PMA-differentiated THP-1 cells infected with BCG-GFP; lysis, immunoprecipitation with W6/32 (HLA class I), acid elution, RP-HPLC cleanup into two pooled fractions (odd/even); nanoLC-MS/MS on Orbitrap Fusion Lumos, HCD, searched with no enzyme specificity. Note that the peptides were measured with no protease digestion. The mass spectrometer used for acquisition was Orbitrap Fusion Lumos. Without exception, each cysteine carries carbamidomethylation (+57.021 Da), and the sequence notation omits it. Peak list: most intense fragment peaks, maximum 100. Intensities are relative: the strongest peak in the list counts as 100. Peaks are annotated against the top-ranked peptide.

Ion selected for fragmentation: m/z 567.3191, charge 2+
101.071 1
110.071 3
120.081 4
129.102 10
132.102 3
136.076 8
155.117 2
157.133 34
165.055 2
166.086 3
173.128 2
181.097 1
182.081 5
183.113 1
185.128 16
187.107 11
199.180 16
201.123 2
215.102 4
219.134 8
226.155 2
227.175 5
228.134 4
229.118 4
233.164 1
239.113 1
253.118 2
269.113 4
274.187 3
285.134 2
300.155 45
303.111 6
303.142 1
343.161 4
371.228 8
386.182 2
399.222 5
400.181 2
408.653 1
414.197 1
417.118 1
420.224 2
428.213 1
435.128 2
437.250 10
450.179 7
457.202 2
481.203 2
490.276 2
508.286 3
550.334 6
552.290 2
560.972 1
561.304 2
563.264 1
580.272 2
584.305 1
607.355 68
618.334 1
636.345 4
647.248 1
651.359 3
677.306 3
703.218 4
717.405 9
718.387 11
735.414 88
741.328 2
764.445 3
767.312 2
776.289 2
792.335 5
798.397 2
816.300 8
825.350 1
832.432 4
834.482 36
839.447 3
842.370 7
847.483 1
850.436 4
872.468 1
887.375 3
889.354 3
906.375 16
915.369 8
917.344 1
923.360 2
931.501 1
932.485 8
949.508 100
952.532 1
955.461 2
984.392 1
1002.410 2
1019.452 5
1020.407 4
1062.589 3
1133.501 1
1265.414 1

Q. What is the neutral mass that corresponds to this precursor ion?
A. 1132.624 Da; that is (m/z − 1.00728) times 2.

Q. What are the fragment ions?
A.
- 101.071: immonium Q
- 136.076: immonium Y
- 157.133: a2
- 185.128: b2
- 187.107: DV-28 internal
- 201.123: LD-28 internal
- 215.102: DV internal
- 228.134: VQ internal
- 229.118: LD internal
- 274.187: y2
- 300.155: b3
- 343.161: DVQ internal
- 371.228: a4
- 399.222: b4
- 400.181: DVQG internal
- 420.224: y3-17
- 437.250: y3
- 490.276: GIYR internal
- 550.334: y4
- 584.305: b6
- 607.355: y5
- 718.387: y6-17
- 735.414: y6
- 834.482: y7
- 931.501: y8-18
- 932.485: y8-17
- 949.508: y8
- 1062.589: y9

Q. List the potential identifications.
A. ALDVQGIYRV
Assignment confidence: almost certain

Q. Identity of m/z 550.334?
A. At m/z 550.334: y4, corresponding to the last 4 residues (IYRV), charge 1+.

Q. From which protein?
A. GEM-interacting protein (GMIP, Q9P107, Homo sapiens), residues 579 to 588.

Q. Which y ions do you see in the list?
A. y2, y3, y4, y5, y6, y7, y8 and y9.

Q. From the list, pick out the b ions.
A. b2, b3, b4 and b6.